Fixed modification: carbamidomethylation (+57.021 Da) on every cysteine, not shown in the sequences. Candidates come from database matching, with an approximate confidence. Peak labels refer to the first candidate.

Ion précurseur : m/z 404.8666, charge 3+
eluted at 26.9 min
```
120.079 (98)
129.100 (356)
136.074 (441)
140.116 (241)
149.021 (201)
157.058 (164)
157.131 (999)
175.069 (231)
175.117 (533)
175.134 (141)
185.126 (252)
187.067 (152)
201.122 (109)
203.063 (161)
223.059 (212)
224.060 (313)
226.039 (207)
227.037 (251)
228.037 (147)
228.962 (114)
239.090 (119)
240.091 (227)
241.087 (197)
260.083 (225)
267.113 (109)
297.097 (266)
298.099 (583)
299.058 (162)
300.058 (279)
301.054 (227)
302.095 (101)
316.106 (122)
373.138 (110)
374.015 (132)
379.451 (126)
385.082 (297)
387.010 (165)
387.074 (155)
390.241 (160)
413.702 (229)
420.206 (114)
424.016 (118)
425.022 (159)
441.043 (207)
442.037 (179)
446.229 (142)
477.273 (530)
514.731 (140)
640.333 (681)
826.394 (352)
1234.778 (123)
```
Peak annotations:
| m/z | ion |
|---|---|
| 136.074 | immonium Y |
| 157.131 | a2 |
| 175.117 | y1 |
| 185.126 | b2 |
| 260.083 | int. SDG |
| 302.095 | int. DGE |
| 390.241 | y3 |
| 413.702 | y7^2 |
| 477.273 | y4 |
| 514.731 | y9^2 |
| 640.333 | y5 |
| 826.394 | y7 |
First choice: AISDGEYSSKR [near certain]
PTMs: none
Chemical formula: C50H81N15O20
Calculated mass: 1211.5782 Da
Mass error: -0.2 ppm
Share of listed intensity explained: 39%
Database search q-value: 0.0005
Stretches of unproven order: A1-I2, S3-D4, G5-E6, S9-K10

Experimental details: Protease: trypsin. Spectra were acquired by HCD fragmentation; the instrument was Orbitrap Exploris 480.